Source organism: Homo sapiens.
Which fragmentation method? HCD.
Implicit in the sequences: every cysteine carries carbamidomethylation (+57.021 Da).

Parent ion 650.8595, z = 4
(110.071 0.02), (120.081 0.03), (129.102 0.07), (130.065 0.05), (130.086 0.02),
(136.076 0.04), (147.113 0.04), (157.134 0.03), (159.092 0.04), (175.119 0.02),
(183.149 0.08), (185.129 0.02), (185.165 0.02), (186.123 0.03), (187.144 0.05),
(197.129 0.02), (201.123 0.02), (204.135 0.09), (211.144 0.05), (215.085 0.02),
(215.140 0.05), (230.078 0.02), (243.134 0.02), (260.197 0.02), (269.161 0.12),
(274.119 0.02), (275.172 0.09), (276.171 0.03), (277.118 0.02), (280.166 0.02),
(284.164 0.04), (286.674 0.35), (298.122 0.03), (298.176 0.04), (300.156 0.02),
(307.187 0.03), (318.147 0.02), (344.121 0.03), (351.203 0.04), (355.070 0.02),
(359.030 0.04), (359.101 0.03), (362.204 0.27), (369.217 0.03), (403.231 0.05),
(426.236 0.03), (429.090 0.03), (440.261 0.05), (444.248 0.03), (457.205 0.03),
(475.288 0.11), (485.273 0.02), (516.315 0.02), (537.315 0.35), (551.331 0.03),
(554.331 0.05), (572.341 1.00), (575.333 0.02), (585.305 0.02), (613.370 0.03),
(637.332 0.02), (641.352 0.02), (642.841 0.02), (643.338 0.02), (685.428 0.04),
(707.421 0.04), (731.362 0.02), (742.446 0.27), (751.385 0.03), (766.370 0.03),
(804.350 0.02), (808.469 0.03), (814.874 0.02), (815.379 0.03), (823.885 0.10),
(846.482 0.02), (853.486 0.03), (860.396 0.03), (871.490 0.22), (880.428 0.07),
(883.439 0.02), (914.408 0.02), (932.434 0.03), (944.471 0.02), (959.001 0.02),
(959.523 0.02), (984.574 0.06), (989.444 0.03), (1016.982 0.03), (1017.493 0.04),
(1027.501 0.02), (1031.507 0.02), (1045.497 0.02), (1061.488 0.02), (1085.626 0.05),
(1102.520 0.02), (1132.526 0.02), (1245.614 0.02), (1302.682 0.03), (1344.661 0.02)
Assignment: [Carbamyl]-KVKLQSGAVCKLCTLEGLPLSAGK [90%]
PTMs: carbamylation on the N-terminus | Elemental formula: C112H198N32O34S2 | Calculated monoisotopic mass: 2599.4190 Da | Precursor mass error: -3.9 ppm | Explained intensity: 57% | Bond coverage: 11 of 23 | Protein: Doublecortin domain-containing protein 2B (DCDC2B, A2VCK2) | Position in protein: 166-189 | Residues whose order the peaks leave open: K1-C13
Assigned peaks: y1 at 147.11 | y2 at 204.14 | y3 at 275.17 | y4 at 362.20 | y5 at 475.29 | y6 at 572.34 | y6^2+ at 286.67 | y7 at 685.43 | y8 at 742.45 | y9 at 871.49 | y10 at 984.57 | y11 at 1085.63 | y1-H2O at 129.10 | y1-NH3 at 130.09 | y2-H2O at 186.12 | y6-H2O at 554.33 | y9-H2O at 853.49 | int(LP-CO) at 183.15 | int(TL-CO) at 187.14 | int(TL-H2O) at 197.13 | int(LS) at 201.12 | int(LP) at 211.14 | int(TL) at 215.14 | int(LE) at 243.13 | int(PLS-H2O) at 280.17 | int(PLS) at 298.18 | int(LEG) at 300.16 | int(PLSAG) at 426.24